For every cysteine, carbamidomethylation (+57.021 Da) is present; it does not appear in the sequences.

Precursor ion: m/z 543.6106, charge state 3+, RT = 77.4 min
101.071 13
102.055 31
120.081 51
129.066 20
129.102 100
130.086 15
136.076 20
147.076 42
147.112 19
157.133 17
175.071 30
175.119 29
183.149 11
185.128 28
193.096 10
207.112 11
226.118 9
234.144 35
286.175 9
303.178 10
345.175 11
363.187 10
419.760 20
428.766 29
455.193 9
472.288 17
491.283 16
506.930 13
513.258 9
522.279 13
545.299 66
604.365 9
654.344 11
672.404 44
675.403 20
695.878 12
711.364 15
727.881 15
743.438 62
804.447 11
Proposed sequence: SSFDKM[Oxidation]IEAIKESK, probability 0.99
Molecular formula: C70H117N17O25S
Theoretical neutral mass: 1627.8127 Da
Error: -1.7 ppm
Explained intensity: 49%
Cleavages seen: 9 of 13
Organism: Homo sapiens
Fragment annotation:
101.071 13 ?
102.055 31 imm E
120.081 51 imm F
129.066 20 ?
129.102 100 y1-H2O
130.086 15 y1-NH3
136.076 20 ?
147.076 42 a2
147.112 19 y1
157.133 17 ?
175.071 30 b2
175.119 29 ?
183.149 11 ?
185.128 28 ?
193.096 10 ?
207.112 11 ?
226.118 9 ?
234.144 35 y2
286.175 9 ?
303.178 10 ?
345.175 11 y3-H2O
363.187 10 y3
419.760 20 ?
428.766 29 ?
455.193 9 ?
472.288 17 ?
491.283 16 y4
506.930 13 ?
513.258 9 ?
522.279 13 p-CH4SO^3
545.299 66 ?
604.365 9 y5
654.344 11 y11^2
672.404 44 ?
675.403 20 y6
695.878 12 y12-CH4SO^2
711.364 15 ?
727.881 15 y12^2
743.438 62 ?
804.447 11 y7

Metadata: Derived from Homo sapiens. The sample: strain: primary erythroid progenitor (CFU-E) cells; material: whole cell lysate; clinical group: healthy donor; treatment: unstimulated, growth factor deprived; method: label-free LC-MS/MS, Q Exactive. Digestion: trypsin. Fragmentation was done with HCD.